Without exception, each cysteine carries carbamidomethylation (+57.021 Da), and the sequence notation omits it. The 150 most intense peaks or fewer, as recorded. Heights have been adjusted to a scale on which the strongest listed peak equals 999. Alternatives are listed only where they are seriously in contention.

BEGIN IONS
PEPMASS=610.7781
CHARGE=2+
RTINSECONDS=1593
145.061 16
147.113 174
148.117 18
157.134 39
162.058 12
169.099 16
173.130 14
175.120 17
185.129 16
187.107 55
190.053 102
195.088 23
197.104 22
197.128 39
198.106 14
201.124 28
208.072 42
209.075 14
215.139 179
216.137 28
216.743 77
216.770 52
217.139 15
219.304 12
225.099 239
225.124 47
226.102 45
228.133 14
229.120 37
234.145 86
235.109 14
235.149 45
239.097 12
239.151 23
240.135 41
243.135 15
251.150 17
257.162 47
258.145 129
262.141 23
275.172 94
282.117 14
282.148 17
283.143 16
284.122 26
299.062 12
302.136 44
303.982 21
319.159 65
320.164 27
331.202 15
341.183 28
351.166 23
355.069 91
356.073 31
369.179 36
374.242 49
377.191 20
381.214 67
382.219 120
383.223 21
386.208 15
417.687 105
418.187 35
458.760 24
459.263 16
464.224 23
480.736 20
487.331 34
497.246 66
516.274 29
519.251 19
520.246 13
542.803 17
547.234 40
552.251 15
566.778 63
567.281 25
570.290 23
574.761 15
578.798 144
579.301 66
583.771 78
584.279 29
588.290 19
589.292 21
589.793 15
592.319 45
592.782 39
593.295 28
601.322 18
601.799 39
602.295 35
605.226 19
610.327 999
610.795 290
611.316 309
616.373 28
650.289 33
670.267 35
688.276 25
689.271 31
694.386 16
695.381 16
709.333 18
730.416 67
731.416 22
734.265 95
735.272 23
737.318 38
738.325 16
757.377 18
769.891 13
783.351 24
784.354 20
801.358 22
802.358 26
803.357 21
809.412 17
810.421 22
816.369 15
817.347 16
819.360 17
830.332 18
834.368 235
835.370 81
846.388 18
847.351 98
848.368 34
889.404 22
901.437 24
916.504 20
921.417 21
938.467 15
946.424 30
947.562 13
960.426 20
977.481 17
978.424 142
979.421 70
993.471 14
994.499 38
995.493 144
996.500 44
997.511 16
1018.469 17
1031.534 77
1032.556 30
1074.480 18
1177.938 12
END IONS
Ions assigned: 147.113 (y1) | 148.117 (y1 iso1) | 215.139 (a2) | 225.124 (b2-H2O) | 243.135 (b2) | 257.162 (y2-H2O) | 258.145 (y2-NH3) | 275.172 (y2) | 282.148 (b3-H2O) | 369.179 (b4-H2O) | 386.208 (y3-H2O) | 417.687 (y7^2+) | 418.187 (y7^2+ iso1) | 519.251 (y4) | 650.289 (y5) | 737.318 (y6) | 738.325 (y6 iso1) | 816.369 (y7-H2O) | 817.347 (b8) | 834.368 (y7) | 835.370 (y7 iso1) | 921.417 (y8) | 960.426 (y9-H2O) | 978.424 (y9) | 979.421 (y9 iso1) | 1074.480 (y10-NH3)
Putative IDs:
#1 EIGSPSMDEQK (99%)
Molecular formula: C49H81N13O21S | Theoretical neutral mass: 1219.5391 Da | Precursor error: +2.1 ppm | Explained intensity: 22% | Backbone bonds with an ion: 9 of 10 | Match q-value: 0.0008 | Order taken from the database: E1-I2

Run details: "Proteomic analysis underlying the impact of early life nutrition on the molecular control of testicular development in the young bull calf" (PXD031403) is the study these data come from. The sample was sourced from Bos taurus. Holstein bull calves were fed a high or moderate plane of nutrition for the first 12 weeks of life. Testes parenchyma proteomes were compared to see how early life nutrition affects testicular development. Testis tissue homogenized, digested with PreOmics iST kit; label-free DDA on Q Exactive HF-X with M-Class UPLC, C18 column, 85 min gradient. Sample details: material: testes parenchyma. Digestion enzyme: trypsin. Fragmentation was done with HCD.